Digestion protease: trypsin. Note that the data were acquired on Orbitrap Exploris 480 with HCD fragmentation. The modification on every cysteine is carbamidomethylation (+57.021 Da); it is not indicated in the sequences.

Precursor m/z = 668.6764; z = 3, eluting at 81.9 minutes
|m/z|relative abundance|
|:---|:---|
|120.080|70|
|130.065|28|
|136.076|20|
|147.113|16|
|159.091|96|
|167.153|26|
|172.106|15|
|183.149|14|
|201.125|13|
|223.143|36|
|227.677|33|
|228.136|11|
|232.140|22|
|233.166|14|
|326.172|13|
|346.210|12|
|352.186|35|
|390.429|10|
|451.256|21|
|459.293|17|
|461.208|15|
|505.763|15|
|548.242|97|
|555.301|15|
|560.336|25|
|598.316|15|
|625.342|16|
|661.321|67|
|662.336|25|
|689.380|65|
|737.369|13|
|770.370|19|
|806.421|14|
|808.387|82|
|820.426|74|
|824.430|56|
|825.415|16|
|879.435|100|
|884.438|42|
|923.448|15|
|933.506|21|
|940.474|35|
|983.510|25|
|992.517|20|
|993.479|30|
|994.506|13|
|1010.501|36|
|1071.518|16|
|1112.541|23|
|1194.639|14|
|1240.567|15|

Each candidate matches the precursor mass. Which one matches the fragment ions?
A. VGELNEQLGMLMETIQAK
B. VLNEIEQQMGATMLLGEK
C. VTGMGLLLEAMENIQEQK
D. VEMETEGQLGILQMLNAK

A, i.e. VGELNEQLGMLMETIQAK. b and y ions with a match: 10 for A, 1 for B, 2 for C and 2 for D.

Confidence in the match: confident
Marked peaks: y_7 = 820.426; y_6 = 689.380; b_9 = 940.474; y_5 = 560.336; y_8 = 933.506; b_7 = 770.370; y_4 = 459.293; y_1 = 147.113; b_10 = 1071.518; b_9-NH3 = 923.448; y_2-NH3 = 201.125; y_13-H2O(2+) = 737.369; y_3 = 346.210